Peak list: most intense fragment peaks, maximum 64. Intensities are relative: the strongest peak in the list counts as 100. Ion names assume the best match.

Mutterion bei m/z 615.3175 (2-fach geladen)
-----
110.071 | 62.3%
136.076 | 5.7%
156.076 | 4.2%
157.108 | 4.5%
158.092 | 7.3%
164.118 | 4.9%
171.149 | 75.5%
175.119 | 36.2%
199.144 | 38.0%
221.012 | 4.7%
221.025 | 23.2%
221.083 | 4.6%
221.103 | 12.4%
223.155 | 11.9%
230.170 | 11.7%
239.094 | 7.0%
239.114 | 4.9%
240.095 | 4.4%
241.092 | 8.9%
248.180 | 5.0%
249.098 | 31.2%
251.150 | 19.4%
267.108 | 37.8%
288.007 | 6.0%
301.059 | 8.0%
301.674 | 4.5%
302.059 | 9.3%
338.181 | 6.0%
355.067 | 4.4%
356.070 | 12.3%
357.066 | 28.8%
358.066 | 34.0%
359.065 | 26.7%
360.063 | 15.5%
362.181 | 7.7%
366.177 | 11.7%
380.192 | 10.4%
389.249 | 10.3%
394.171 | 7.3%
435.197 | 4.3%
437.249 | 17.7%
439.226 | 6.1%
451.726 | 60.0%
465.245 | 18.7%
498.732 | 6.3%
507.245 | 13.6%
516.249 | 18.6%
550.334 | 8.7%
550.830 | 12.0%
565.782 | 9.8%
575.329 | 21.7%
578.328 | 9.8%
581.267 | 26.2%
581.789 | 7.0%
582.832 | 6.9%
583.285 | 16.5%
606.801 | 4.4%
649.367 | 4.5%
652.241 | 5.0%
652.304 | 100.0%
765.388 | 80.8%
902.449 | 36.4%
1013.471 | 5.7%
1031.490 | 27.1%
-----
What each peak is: y1 +R at 175.119, y2 +Y at 338.181, y4 +EN at 581.267, y5 +A at 652.304, y6 +L at 765.388, y7 +H at 902.449, y7^2+ at 451.726, y8 +E at 1031.490, y8^2+ at 516.249, y9^2+ +V at 565.782, b2 +VV at 199.144, b4 +EH at 465.245, b5 +L at 578.328, b6 +A at 649.367, y1-H2O at 157.108, y1-NH3 at 158.092, y3-NH3 at 435.197, y8-H2O at 1013.471, y8-H2O^2+ at 507.245, a2 at 171.149, a4 at 437.249, a5 at 550.334, prec-NH3^2+ at 606.801, internal HL-CO at 223.155, internal EH-CO at 239.114, internal EH-H2O at 249.098, internal HL at 251.150, internal EH at 267.108, internal EHL-H2O at 362.181, internal VEH at 366.177, internal EHL at 380.192, immonium H at 110.071, immonium Y at 136.076
Match: VVEHLAENYR [near certain, 99%]
Modifications: none
Matched intensity: 71%
Bonds covered: 8 of 9
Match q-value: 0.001
Taxon: Oceanidesulfovibrio marinus
Order not shown by the fragments: E7-N8

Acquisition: The biological material was derived from Oceanidesulfovibrio marinus. Experimental condition: run type: fraction series; strain: CS1; material: cells. Digest: trypsin. The peptide ions were fragmented by HCD; the mass spectrometer was Q Exactive Plus.